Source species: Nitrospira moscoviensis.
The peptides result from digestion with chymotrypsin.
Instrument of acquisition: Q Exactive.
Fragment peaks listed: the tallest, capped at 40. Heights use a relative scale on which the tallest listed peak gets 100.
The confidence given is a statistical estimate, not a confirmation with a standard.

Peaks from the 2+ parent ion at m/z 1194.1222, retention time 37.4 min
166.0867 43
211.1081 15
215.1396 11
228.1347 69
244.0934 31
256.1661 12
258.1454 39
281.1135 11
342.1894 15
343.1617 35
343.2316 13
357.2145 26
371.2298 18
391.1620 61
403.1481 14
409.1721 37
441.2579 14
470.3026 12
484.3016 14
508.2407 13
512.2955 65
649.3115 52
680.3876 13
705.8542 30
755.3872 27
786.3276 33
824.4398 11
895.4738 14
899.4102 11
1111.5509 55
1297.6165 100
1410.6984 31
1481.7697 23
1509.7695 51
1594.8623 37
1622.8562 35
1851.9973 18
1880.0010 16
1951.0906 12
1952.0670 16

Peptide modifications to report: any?
None to report.

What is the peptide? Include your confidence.
* NARVAPAGSATDADIVITGVVQDF [99%]

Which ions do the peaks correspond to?
1297.6165  b14
228.1347  internal-VQ
512.2955  b5
391.1620  y3-H2O
1111.5509  b12
649.3115  b14 2+
1509.7695  b16
166.0867  y1
258.1454  internal-TGV
409.1721  y3
1594.8623  a17
1622.8562  b17
343.1617  internal-VQD
244.0934  internal-QD
1410.6984  b15
705.8542  b15 2+
755.3872  b16 2+
357.2145  internal-TGVV
1481.7697  a16
371.2298  internal-VITG
1851.9973  a20
1880.0010  b20
342.1894  b3
403.1481  internal-TDAD
441.2579  b4
484.3016  a5
895.4738  b10
680.3876  b7
508.2407  y4
256.1661  internal-GVV
281.1135  y2
824.4398  b9
215.1396  internal-IT

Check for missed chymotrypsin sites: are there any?
Count: 0.

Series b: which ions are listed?
b3, b4, b5, b7, b9, b10, b12, b14, b15, b16, b17 and b20.